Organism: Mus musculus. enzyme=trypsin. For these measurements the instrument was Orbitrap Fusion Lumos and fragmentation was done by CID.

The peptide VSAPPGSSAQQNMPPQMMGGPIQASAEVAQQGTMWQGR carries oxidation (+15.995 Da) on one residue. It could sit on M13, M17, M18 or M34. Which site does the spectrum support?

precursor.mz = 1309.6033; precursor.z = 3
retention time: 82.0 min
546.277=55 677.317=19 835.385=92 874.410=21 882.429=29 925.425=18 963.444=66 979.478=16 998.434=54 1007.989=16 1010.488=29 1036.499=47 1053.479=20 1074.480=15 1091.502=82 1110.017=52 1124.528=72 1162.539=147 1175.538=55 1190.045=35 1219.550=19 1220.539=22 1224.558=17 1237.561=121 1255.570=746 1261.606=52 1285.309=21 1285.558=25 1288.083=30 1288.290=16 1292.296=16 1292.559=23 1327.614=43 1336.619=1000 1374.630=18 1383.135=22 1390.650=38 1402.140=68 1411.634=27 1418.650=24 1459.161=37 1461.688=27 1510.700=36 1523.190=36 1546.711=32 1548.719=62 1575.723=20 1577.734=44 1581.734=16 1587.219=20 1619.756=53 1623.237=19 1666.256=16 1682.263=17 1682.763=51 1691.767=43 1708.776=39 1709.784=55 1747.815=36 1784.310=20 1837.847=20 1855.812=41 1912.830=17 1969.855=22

The residue carrying it is M18: VSAPPGSSAQQNMPPQMM(ox)GGPIQASAEVAQQGTMWQGR. The assignment to M18 agrees with y21(2+) at 1110.017 and b17 at 1708.776, while the assignment to M17 does not. Fits M18, not M13: y22(2+) at 1175.538, b13 at 1255.570 and y25(2+) at 1336.619. Putting the modification on M18 matches y7 at 835.385, y9 at 1091.502 and y10 at 1162.539; putting it on M34 does not.

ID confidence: almost certain
Marked peaks:
m/z 546.277: y4
m/z 677.317: y5
m/z 835.385: y7
m/z 963.444: y8
m/z 1091.502: y9
m/z 1162.539: y10
m/z 1261.606: y11
m/z 1390.650: y12
m/z 1461.688: y13
m/z 1548.719: y14
m/z 1619.756: y15
m/z 1747.815: y16
m/z 874.410: y16(2+)
m/z 979.478: y18(2+)
m/z 1007.989: y19(2+)
m/z 1036.499: y20(2+)
m/z 1110.017: y21(2+)
m/z 1175.538: y22(2+)
m/z 1288.083: y24(2+)
m/z 1336.619: y25(2+)
m/z 1402.140: y26(2+)
m/z 1459.161: y27(2+)
m/z 1523.190: y28(2+)
m/z 1587.219: y29(2+)
m/z 1666.256: y31(2+)
m/z 1709.784: y32(2+)
m/z 882.429: b10
m/z 1010.488: b11
m/z 1124.528: b12
m/z 1255.570: b13
m/z 1577.734: b16
m/z 1708.776: b17
m/z 1855.812: b18
m/z 1912.830: b19
m/z 1969.855: b20
m/z 1074.480: y9-NH3
m/z 1327.614: y25-H2O(2+)
m/z 1237.561: b13-H2O